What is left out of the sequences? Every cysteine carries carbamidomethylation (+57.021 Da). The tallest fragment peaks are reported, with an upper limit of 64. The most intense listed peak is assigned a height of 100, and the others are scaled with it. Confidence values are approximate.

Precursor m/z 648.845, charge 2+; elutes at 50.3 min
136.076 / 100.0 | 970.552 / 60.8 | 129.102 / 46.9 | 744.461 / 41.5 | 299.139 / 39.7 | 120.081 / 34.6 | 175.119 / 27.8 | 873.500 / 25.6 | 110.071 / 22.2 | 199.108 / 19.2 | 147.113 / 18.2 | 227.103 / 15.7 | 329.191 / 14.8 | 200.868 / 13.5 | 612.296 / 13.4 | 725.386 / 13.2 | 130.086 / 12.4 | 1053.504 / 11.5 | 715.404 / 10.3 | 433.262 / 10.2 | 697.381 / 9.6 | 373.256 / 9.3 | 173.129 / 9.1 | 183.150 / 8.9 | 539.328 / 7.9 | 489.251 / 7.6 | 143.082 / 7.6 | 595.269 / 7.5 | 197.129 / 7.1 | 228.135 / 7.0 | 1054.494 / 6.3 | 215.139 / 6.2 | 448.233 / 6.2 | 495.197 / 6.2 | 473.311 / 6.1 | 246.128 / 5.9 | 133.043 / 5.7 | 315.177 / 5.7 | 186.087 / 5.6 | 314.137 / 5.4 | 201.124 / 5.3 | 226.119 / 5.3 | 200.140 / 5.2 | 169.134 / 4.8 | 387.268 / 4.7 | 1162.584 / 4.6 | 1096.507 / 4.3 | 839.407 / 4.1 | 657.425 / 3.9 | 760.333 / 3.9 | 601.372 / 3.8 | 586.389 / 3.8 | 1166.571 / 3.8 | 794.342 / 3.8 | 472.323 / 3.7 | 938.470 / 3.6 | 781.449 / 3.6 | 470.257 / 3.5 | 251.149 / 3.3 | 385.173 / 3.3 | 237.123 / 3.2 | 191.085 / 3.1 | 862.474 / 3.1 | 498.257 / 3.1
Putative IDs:
* YYPESALNLVK - confident, 99%
Formula: C61H93N13O18 | Calculated monoisotopic mass: 1295.6762 Da | Bond coverage: 7 of 10 | From protein: Alpha-tocopherol transfer protein isoform X1 (408361, A0A7M7GTT6) | Location: 121-131 | Observed mass: 1295.675 Da
Labelled peaks: 147.11 = y1 | 473.31 = y4 | 586.39 = y5 | 657.43 = y6 | 744.46 = y7 | 873.50 = y8 | 970.55 = y9 | 129.10 = y1-H2O | 130.09 = y1-NH3 | 299.14 = a2 | 498.26 = internal PESAL | 612.30 = internal PESALN | 136.08 = immonium Y
Apparently also in the isolation window: KFNAYDDGGNFNEVVVR, charge 3, m/z 648.65; its peaks: 175.12 = y1 | 373.26 = y3 | 472.32 = y4 | 715.40 = y6 | 862.47 = y7

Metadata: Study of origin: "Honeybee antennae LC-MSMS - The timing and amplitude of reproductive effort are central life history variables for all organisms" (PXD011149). The material is from Apis mellifera. Digest: trypsin. Recorded on Q Exactive.